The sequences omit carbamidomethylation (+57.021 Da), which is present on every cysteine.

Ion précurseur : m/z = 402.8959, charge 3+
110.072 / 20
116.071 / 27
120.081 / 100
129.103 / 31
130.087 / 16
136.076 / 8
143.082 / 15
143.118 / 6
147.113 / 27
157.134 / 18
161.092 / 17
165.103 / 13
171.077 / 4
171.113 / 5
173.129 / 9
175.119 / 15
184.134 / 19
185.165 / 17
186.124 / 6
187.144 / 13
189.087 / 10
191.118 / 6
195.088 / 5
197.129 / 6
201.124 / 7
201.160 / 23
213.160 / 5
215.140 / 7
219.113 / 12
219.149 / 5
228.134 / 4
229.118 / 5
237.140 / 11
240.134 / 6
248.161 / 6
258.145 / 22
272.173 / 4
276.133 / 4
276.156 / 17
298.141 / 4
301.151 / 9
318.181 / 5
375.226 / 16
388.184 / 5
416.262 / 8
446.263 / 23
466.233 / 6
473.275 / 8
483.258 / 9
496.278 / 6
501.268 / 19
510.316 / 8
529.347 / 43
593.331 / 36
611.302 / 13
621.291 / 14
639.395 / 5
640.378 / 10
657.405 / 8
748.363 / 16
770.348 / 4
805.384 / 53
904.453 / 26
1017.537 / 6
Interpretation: GKDSIIFAVEK
Reliability: 0.99
Theoretical neutral mass: 1205.6656 Da; Precursor error: +0.2 ppm; Precursor neutral mass: 1205.666 Da
Labelled peaks:
110.072 / 20 = ?
116.071 / 27 = ?
120.081 / 100 = imm F
129.103 / 31 = y1-H2O+
130.087 / 16 = y1-NH3+
136.076 / 8 = ?
143.082 / 15 = ?
143.118 / 6 = ?
147.113 / 27 = y1+
157.134 / 18 = ?
161.092 / 17 = ?
165.103 / 13 = ?
171.077 / 4 = ?
171.113 / 5 = ?
173.129 / 9 = ?
175.119 / 15 = ?
184.134 / 19 = ?
185.165 / 17 = ?
186.124 / 6 = b2+
187.144 / 13 = ?
189.087 / 10 = ?
191.118 / 6 = ?
195.088 / 5 = ?
197.129 / 6 = ?
201.124 / 7 = ?
201.160 / 23 = ?
213.160 / 5 = ?
215.140 / 7 = ?
219.113 / 12 = ?
219.149 / 5 = ?
228.134 / 4 = ?
229.118 / 5 = ?
237.140 / 11 = ?
240.134 / 6 = ?
248.161 / 6 = ?
258.145 / 22 = y2-H2O+
272.173 / 4 = ?
276.133 / 4 = ?
276.156 / 17 = y2+
298.141 / 4 = ?
301.151 / 9 = b3+
318.181 / 5 = FAV internal
375.226 / 16 = y3+
388.184 / 5 = b4+
416.262 / 8 = ?
446.263 / 23 = y4+
466.233 / 6 = ?
473.275 / 8 = a5+
483.258 / 9 = b5-H2O+
496.278 / 6 = ?
501.268 / 19 = b5+
510.316 / 8 = ?
529.347 / 43 = ?
593.331 / 36 = y5+
611.302 / 13 = ?
621.291 / 14 = ?
639.395 / 5 = ?
640.378 / 10 = ?
657.405 / 8 = ?
748.363 / 16 = ?
770.348 / 4 = ?
805.384 / 53 = ?
904.453 / 26 = ?
1017.537 / 6 = ?

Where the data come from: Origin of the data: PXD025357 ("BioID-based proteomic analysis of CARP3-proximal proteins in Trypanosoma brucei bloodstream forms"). The sample was prepared from Trypanosoma brucei. Protein digestion was performed with trypsin. Run on Q Exactive. Multiply charged fragments may be listed at their singly charged m/z, since the data were charge-deconvoluted.